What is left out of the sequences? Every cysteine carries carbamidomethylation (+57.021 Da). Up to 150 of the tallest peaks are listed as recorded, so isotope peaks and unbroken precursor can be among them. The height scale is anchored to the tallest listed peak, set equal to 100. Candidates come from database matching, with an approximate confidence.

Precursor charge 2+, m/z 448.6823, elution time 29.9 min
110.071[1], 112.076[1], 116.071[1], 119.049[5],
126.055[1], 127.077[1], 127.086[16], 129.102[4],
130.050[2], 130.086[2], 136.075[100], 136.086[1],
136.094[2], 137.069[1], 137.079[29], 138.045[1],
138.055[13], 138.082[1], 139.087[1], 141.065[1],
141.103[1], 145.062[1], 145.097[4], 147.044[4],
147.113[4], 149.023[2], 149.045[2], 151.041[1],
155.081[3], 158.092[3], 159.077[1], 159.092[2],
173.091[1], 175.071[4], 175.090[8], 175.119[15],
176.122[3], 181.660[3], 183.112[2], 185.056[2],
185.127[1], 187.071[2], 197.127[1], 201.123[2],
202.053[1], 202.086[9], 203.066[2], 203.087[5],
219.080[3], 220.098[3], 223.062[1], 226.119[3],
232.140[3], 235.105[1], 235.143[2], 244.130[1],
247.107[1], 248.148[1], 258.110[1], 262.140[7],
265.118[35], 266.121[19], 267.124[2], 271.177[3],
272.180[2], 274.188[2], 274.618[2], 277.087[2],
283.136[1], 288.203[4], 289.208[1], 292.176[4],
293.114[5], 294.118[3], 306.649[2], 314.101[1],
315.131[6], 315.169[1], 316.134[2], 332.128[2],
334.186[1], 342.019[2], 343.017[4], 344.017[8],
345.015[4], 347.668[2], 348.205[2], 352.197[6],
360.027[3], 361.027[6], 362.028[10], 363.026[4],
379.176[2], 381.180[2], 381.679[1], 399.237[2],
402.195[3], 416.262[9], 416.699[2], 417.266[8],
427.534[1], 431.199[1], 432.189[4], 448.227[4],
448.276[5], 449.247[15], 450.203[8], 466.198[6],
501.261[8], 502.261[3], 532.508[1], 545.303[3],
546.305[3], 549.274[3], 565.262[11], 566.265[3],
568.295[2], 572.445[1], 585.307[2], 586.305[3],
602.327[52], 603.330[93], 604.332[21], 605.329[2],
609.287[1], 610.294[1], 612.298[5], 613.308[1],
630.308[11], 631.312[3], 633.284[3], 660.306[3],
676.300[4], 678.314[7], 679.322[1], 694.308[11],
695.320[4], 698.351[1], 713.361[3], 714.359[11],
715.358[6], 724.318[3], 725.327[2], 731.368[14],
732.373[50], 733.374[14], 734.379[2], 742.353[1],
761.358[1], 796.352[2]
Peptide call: DSEWM[Oxidation]GR (very likely)
PTMs: oxidation on M5
Elemental formula: C36H53N11O14S
Monoisotopic mass: 895.3494 Da
Mass error: +0.7 ppm
Backbone bonds with an ion: 5 of 6
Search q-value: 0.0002
Protein: Protein translocase subunit SecA 1 (secA1, P9WGP5)
Protein positions: 138-144
Organism: Mycobacterium tuberculosis
Order taken from the database: D1-S2
Peak labels: 175.12: y_1+ | 694.31: y_5+ | 565.26: y_4+ | 175.07: a_2+ | 566.27: y_4+ iso1 | 232.14: y_2+ | 158.09: y_1-NH3+ | 176.12: y_1+ iso1 | 379.18: y_3+ | 159.09: immonium W | 203.07: b_2+ | 185.06: b_2-H2O+ | 274.62: y_4-NH3++ | 314.10: b_3-H2O+ | 283.14: y_4++
Further peaks fit a co-eluting peptide: YEGEQIR, 2+, precursor 447.72. Ions: 288.20: y_2+ | 293.11: b_2+ | 416.26: y_3+ | 545.30: y_4+ | 602.33: y_5+ | 731.37: y_6+

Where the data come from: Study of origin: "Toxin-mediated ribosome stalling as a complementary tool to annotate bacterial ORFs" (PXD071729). Derived from Mycobacterium tuberculosis H37Rv. Digestion protease: trypsin. Data acquired on Orbitrap Eclipse.